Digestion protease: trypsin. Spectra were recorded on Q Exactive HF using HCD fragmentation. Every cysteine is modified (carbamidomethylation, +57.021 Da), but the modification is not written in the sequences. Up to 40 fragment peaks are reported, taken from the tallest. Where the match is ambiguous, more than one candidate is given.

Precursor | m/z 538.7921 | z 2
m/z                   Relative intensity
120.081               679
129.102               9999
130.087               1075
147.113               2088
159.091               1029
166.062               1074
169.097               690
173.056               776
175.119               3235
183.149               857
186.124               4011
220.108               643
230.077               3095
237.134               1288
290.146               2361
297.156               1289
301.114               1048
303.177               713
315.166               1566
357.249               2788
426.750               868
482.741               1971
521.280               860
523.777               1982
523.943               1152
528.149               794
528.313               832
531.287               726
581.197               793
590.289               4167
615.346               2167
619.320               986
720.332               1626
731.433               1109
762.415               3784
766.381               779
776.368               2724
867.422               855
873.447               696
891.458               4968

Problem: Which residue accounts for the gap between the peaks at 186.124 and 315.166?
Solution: They sit 129.042 apart, and that matches glutamate (E) (residue mass 129.043).

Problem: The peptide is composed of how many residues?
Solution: The peptide is 10 residues long.

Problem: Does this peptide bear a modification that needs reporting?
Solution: No modification to report.

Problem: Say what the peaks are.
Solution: 147.113 = y1 | 357.249 = y3 | 528.313 = y5 | 615.346 = y6 | 762.415 = y7 | 891.458 = y8 | 186.124 = b2 | 315.166 = b3 | 720.332 = b7 | 129.102 = y1-H2O | 130.087 = y1-NH3 | 873.447 = y8-H2O | 169.097 = b2-NH3 | 297.156 = b3-H2O | 120.081 = imm F

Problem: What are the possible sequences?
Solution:
  GKEFSGNPIK (prob. 0.99)

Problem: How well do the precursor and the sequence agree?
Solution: Error +3.2 ppm vs. calculated m/z 538.7904.

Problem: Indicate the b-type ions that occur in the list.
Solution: b2, b3 and b7.

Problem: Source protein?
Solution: RNA-binding protein FUS (FUS, P35637), residues 356 to 365.